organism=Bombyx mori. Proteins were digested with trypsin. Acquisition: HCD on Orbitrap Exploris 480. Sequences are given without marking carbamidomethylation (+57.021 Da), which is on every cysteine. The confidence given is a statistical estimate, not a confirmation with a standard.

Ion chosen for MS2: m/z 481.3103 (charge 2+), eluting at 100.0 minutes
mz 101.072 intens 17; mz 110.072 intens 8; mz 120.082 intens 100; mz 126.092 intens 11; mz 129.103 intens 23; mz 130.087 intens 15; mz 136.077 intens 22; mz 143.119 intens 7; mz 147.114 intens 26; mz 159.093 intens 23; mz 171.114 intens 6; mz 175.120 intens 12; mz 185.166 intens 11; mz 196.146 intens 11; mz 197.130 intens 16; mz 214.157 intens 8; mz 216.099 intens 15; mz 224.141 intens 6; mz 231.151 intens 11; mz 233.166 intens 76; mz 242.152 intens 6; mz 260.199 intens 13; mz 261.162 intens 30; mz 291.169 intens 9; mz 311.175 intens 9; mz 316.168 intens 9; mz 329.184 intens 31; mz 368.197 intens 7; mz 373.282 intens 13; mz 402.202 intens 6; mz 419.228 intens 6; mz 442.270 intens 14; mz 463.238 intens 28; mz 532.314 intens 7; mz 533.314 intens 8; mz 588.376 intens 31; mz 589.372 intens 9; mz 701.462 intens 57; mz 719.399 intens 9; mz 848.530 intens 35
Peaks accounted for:
| m/z | ion |
|---|---|
| 147.114 | y1 |
| 260.199 | y2 |
| 373.282 | y3 |
| 588.376 | y5 |
| 701.462 | y6 |
| 848.530 | y7 |
| 261.162 | b2 |
| 129.103 | y1-H2O |
| 130.087 | y1-NH3 |
| 233.166 | a2 |
| 214.157 | int. QL-CO |
| 216.099 | int. SQ |
| 242.152 | int. QL |
| 311.175 | int. LSQ-H2O |
| 329.184 | int. LSQ |
| 442.270 | int. LSQL |
| 101.072 | immonium Q |
| 120.082 | immonium F |
Candidate peptides:
1. IFLSQLLK (very strong, 99%)
Elemental formula: C47H80N10O11 | Theoretical neutral mass: 960.6008 Da | Share of listed intensity explained: 68% | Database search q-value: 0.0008 | Neutral mass: 960.606 Da | Order not fixed by the main ion series: S4-Q5